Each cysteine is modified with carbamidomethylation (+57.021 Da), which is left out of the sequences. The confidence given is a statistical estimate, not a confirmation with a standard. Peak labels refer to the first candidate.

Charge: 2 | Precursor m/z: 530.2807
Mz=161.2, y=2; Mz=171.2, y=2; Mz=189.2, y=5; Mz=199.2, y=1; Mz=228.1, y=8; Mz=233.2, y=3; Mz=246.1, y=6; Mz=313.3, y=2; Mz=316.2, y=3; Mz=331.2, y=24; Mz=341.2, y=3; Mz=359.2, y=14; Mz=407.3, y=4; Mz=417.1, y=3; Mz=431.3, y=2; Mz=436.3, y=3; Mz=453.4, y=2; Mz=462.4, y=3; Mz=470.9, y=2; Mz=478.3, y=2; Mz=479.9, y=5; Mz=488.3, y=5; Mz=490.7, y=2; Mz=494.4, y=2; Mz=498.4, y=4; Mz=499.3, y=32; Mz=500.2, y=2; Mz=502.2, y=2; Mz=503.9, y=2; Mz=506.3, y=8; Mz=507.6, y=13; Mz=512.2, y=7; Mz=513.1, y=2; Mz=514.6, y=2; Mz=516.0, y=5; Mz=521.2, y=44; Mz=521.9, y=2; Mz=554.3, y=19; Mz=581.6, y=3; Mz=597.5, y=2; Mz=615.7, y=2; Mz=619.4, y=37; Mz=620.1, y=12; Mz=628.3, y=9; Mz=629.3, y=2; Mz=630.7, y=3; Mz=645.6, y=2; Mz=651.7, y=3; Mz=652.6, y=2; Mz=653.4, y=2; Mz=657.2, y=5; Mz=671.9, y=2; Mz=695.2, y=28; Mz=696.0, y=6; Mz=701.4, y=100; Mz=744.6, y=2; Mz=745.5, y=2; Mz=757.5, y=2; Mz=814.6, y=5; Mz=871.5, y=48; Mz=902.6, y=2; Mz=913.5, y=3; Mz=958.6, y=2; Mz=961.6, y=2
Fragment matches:
- 407.3: y3+ +M[Oxidation]IK
- 554.3: y4+ +F
- 701.4: y5+ +F
- 814.6: y6+ +I
- 871.5: y7+ +G
- 436.3: y7++
- 479.9: y8++ +S
- 189.2: b2+ +TS
- 246.1: b3+ +G
- 359.2: b4+ +I
- 506.3: b5+ +F
- 653.4: b6+ +F
- 913.5: b8+ +M[Oxidation]I
- 228.1: b3-H2O+
- 341.2: b4-H2O+
- 488.3: b5-H2O+
- 161.2: a2+
- 331.2: a4+
- 478.3: a5+
- 521.2: parent-H2O++
Potential peptides:
1) TSGIFFM[Oxidation]IK | 99%
PTMs: oxidation on M7
Calculated mass: 1058.5471 Da
Precursor error: -0.2 ppm
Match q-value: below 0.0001
Protein match: Phosphate acetyltransferase (pta, P65862)
Residues: 149-157
Species: Staphylococcus aureus
Order taken from the database: M7-I8

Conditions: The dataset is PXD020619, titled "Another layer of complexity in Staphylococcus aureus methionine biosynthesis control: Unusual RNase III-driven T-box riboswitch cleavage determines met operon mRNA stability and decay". Sampled organism(s): Staphylococcus aureus subsp. aureus str. Newman. Experimental condition: strain: Newman; material: cells; medium: chemically defined medium without methionine; treatment: methionine addition after methionine deprivation; dose: 10 mM methionine; time: 60 min after methionine addition; method: Orbitrap Elite, label-free. Enzyme used for proteolysis: trypsin. Dissociation method: CID. Low-resolution MS/MS; allow 0.5 m/z on fragment masses.